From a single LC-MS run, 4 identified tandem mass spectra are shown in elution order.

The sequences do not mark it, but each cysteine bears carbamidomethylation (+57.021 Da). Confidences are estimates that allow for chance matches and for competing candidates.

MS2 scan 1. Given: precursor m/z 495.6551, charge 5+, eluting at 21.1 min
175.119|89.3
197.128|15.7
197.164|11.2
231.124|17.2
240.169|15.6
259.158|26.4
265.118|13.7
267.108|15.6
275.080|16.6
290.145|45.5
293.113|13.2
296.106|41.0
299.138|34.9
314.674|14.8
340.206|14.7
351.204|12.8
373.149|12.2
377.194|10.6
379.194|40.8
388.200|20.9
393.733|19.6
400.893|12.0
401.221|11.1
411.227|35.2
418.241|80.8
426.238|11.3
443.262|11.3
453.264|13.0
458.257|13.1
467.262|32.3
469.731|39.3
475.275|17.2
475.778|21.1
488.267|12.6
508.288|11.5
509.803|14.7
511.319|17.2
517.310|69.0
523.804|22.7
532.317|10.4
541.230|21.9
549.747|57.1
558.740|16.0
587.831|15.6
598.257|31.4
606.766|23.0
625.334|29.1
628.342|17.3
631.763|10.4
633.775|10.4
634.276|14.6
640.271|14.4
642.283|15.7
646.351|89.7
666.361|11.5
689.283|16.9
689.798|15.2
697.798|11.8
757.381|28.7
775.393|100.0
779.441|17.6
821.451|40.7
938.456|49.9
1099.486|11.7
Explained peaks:
175.119,y(1)
290.145,y(2)
418.241,y(3)
517.310,y(4)
259.158,y(4)^2
646.351,y(5)
775.393,y(6)
388.200,y(6)^2
938.456,y(7)
469.731,y(7)^2
549.747,y(8)^2
606.766,y(9)^2
642.283,y(10)^2
443.262,b(4)
475.778,b(8)^2
532.317,b(9)^2
628.342,y(5)-H2O
314.674,y(5)-H2O^2
757.381,y(6)-H2O
379.194,y(6)-H2O^2
541.230,y(8)-NH3^2
598.257,y(9)-NH3^2
633.775,y(10)-NH3^2
697.798,y(11)-NH3^2
426.238,b(4)-NH3
467.262,b(8)-NH3^2
523.804,b(9)-NH3^2
587.831,b(10)-NH3^2
265.118,int(YE-CO)
267.108,int(HE)
275.080,int(NC)
293.113,int(YE)
508.288,int(IKHE)
634.276,y(10)-NH3^2+i
Call: (carb)-KLTGIKHELQANCYEEVKDR
Confidence in the match: very strong, 99%

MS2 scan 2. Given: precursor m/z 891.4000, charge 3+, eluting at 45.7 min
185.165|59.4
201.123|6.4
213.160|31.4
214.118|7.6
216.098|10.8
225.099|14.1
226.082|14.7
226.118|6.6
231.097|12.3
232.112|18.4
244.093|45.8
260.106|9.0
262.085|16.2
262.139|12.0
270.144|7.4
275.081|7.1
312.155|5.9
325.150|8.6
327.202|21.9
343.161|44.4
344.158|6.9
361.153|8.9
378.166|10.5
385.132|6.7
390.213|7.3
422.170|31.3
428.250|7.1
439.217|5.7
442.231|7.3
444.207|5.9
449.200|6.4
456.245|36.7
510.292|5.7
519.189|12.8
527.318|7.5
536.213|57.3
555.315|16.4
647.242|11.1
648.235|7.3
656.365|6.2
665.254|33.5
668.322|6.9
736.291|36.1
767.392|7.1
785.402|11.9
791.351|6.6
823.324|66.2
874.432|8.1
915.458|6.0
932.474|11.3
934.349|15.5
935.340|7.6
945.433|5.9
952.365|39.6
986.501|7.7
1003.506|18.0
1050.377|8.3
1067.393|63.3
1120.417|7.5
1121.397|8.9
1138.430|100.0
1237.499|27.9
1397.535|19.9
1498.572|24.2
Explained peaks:
262.139,y(2)
422.170,y(3)
536.213,y(4)
665.254,y(5)
736.291,y(6)
823.324,y(7)
952.365,y(8)
1067.393,y(9)
1138.430,y(10)
1237.499,y(11)
1397.535,y(12)
1498.572,y(13)
213.160,b(2)
327.202,b(3)
456.245,b(4)
555.315,b(5)
656.365,b(6)
785.402,b(7)
932.474,b(8)
1003.506,b(9)
519.189,y(4)-NH3
647.242,y(5)-H2O
934.349,y(8)-H2O
935.340,y(8)-NH3
1120.417,y(10)-H2O
1121.397,y(10)-NH3
439.217,b(4)-NH3
767.392,b(7)-H2O
185.165,a(2)
428.250,a(4)
527.318,a(5)
201.123,int(VT)
214.118,int(VN)
216.098,int(NE-CO)
226.082,int(NE-H2O)
231.097,int(TE)
232.112,int(CV-CO)
244.093,int(NE)
260.106,int(CV)
262.085,int(TC)
275.081,int(NC)
325.150,int(VNE-H2O)
343.161,int(VNE)
361.153,int(TCV)
378.166,int(TEF)
390.213,int(FAK(carb))
442.231,int(VNEV)
444.207,int(NEVT)
449.200,int(TEFA)
Call: LVNEVTEFAK(carb)TCVADESAENCDK
Confidence in the match: very strong, 99%

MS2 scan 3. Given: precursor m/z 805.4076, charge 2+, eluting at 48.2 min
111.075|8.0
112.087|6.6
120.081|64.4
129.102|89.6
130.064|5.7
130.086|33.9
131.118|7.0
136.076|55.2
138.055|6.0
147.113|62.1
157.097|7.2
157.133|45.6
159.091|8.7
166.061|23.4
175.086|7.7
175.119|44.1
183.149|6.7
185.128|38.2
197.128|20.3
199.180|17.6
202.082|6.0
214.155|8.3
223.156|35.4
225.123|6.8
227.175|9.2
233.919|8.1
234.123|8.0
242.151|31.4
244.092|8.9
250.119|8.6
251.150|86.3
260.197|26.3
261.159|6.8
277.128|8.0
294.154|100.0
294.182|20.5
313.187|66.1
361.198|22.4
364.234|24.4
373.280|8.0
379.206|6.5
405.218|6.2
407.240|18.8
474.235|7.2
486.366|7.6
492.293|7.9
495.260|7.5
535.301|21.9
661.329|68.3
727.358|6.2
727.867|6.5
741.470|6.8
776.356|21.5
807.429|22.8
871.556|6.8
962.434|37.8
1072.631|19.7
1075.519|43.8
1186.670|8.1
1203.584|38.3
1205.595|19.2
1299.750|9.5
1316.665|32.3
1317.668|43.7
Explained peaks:
175.119,y(1)
661.329,y(6)
776.356,y(7)
962.434,y(8)
1075.519,y(9)
1203.584,y(10)
1316.665,y(11)
727.358,y(12)^2
157.097,b(1)
294.154,b(2)
407.240,b(3)
535.301,b(4)
129.102,a(1)
379.206,int(HLQ)
492.293,int(HLQL)
112.087,imm(R-NH3)
159.091,imm(W)
1317.668,y(11)+i
Call: (carb)-IHLQLWDTAGQER
Confidence in the match: very strong, 99%

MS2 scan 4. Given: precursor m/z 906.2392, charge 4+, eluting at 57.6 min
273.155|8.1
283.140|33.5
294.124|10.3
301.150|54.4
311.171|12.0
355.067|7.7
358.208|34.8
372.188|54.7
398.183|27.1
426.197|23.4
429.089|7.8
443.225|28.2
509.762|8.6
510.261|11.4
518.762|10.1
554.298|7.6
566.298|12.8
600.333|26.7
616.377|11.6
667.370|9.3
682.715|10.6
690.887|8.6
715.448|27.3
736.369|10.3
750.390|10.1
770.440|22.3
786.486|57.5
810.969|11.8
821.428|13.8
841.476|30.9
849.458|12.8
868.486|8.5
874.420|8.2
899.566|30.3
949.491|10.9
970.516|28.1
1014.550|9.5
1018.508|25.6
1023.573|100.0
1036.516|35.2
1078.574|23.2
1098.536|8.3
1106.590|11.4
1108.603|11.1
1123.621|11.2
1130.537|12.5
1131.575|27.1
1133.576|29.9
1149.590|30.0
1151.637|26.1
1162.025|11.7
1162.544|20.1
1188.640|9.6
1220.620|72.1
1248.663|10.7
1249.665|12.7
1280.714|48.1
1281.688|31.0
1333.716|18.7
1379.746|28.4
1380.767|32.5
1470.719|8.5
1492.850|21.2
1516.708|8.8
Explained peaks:
616.377,y(5)
715.448,y(6)
786.486,y(7)
899.566,y(8)
1151.637,y(10)
1379.746,y(12)
1492.850,y(13)
810.969,y(14)^2
868.486,y(15)^2
1023.573,y(18)^2
682.715,y(18)^3
301.150,b(3)
372.188,b(4)
443.225,b(5)
750.390,b(8)
821.428,b(9)
949.491,b(10)
1036.516,b(11)
518.762,b(11)^2
1149.590,b(12)
1248.663,b(13)
283.140,b(3)-H2O
1018.508,b(11)-H2O
509.762,b(11)-H2O^2
1131.575,b(12)-H2O
566.298,b(12)-H2O^2
273.155,a(3)
311.171,int(PNV)
426.197,int(EAQP)
1249.665,b(13)+i
Call: (carb)-GSLAAVAHAQSLVEAQPNVDKLVEDHLAVQSLIR
Confidence in the match: very strong, 99%

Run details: This sample is of Homo sapiens origin. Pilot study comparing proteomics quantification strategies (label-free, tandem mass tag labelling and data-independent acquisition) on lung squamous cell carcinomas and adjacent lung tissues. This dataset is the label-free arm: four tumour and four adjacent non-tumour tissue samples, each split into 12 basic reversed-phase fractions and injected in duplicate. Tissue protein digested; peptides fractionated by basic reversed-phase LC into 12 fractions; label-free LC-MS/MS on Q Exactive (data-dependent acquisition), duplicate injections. The proteins were cleaved with trypsin. Fragmentation method: HCD.